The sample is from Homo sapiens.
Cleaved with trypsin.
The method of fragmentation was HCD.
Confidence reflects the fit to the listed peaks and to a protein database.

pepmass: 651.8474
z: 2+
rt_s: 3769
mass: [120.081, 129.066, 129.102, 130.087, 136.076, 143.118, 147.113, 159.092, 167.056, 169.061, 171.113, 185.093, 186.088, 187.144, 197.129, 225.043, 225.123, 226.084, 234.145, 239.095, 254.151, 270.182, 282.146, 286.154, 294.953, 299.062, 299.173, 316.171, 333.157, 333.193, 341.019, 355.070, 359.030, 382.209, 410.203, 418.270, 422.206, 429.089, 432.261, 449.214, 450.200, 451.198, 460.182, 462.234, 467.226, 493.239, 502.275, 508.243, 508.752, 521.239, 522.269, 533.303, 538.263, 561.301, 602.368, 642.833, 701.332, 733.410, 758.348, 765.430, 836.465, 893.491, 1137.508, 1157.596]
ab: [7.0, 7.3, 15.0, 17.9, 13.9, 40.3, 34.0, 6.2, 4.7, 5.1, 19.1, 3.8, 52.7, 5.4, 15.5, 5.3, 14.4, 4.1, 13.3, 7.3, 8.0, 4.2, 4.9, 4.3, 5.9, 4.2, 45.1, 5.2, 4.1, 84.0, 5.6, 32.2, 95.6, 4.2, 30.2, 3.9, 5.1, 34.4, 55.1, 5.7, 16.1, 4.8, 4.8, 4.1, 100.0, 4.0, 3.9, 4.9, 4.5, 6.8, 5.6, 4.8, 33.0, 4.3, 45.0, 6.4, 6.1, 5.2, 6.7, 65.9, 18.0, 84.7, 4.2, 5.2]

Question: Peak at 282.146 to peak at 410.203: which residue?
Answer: Peak-to-peak difference 128.057; matches glutamine (Q), residue mass 128.059.

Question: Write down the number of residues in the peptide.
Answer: It has 12 residues.

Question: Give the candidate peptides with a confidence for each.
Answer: [Gln->pyro-Glu]-QLGQGAYGIVWK (confidence 99%)

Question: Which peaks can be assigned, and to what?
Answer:
129.066 → internal GA
129.102 → y1-H2O
130.087 → y1-NH3
136.076 → imm. Y
143.118 → internal LG-CO
147.113 → y1
159.092 → imm. W
171.113 → internal LG
186.088 → internal GQ
197.129 → a2
225.123 → b2
254.151 → a3
270.182 → internal GIV
282.146 → b3
286.154 → internal VW
299.173 → internal LGQ
333.193 → y2
382.209 → a4
410.203 → b4
432.261 → y3
449.214 → b5-H2O
450.200 → b5-NH3
467.226 → b5
521.239 → b6-NH3
538.263 → b6
602.368 → y5
701.332 → b7
758.348 → b8
765.430 → y6
836.465 → y7
893.491 → y8

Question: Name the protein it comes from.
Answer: Mitogen-activated protein kinase 15 (MAPK15, Q8TD08), residues 18 to 29.

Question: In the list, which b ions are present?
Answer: b2, b3, b4, b5, b6, b7 and b8.